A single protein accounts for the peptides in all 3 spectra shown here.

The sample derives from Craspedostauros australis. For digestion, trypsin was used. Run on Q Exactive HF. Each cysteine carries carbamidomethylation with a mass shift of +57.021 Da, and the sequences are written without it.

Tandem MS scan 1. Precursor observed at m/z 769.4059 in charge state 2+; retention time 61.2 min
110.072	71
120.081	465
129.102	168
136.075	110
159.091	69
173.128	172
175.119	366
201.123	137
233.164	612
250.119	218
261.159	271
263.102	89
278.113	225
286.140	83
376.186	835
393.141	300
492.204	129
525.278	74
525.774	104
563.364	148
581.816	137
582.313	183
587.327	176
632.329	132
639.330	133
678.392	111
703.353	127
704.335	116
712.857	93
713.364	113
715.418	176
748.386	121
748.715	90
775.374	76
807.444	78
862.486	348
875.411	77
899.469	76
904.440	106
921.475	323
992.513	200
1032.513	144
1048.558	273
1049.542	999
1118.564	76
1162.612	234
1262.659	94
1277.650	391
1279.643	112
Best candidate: LFDLGANEDFIKR, secure
Fragment ions:
120.081  immonium F
175.119  y1
233.164  a2
261.159  b2
263.102  int(FD)
286.140  int(DLG)
376.186  b3
525.278  y9^2
563.364  y4
581.816  y10^2
582.313  y10^2 iso1
639.330  y11^2
678.392  y5
704.335  y12-17^2
712.857  y12^2
713.364  b7-18
807.444  y6
904.440  y7-17
921.475  y7
992.513  y8
1032.513  y9-17
1049.542  y9
1162.612  y10
1277.650  y11

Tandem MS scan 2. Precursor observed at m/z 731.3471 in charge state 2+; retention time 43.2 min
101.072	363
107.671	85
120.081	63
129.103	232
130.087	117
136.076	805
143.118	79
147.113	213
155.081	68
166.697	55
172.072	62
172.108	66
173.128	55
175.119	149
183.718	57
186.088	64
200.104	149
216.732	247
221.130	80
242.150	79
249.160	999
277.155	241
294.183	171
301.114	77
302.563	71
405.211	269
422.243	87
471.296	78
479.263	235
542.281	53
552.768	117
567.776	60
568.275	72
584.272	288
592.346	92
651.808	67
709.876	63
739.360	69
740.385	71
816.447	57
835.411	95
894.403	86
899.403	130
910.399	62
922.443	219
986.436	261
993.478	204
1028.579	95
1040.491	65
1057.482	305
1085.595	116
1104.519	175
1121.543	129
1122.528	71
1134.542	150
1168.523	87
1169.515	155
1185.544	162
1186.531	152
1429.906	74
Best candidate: YIQASCM[Oxidation]LGQFK, secure
Fragment ions:
101.072  immonium Q
120.081  immonium F
129.103  y1-18
130.087  y1-17
136.076  immonium Y
147.113  y1
172.108  int(QA-28)
186.088  int(GQ)
200.104  int(QA)
242.150  int(IQ)
249.160  a2
277.155  b2
294.183  y2
405.211  b3
422.243  y3
479.263  y4
584.272  y10-18^2
592.346  y5
835.411  y7-64
899.403  y7
922.443  y8-64
986.436  y8
1057.482  y9
1104.519  b10-64
1121.543  y10-64
1168.523  b10
1185.544  y10

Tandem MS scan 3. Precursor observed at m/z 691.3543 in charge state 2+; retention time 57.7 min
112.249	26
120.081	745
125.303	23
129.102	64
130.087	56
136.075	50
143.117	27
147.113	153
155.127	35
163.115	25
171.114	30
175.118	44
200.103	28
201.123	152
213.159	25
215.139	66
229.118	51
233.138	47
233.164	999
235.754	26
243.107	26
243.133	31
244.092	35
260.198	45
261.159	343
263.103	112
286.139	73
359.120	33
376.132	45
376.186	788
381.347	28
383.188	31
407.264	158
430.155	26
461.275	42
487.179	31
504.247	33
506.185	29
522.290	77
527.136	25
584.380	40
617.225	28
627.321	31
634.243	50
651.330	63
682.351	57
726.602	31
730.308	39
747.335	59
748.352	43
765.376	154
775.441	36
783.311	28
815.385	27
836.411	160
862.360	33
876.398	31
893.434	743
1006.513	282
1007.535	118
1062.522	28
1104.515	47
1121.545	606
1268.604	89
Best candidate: LFDLGANEDFIK, secure
Fragment ions:
120.081  immonium F
129.102  y1-18
130.087  y1-17
143.117  int(LG-28)
147.113  y1
171.114  int(LG)
201.123  int(DL-28)
229.118  int(DL)
233.164  a2
243.107  int(GAN)
244.092  int(NE)
260.198  y2
261.159  b2
263.103  int(FD)
286.139  int(DLG)
359.120  int(NED)
376.186  b3
383.188  y6^2
407.264  y3
430.155  int(ANED)
506.185  int(NEDF)
522.290  y4
651.330  y5
682.351  precursor-18^2
748.352  y6-17
765.376  y6
836.411  y7
893.434  y8
1006.513  y9
1121.545  y10
1268.604  y11

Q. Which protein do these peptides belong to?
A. Clathrin heavy chain (CAUS1442_LOCUS6089, A0A7R9WSL0).

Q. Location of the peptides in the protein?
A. YIQASCMLGQFK (66-77), LFDLGANEDFIK (154-165), LFDLGANEDFIKR (154-166).

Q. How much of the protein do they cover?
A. The protein has 181 residues and they cover 25 of them (14%).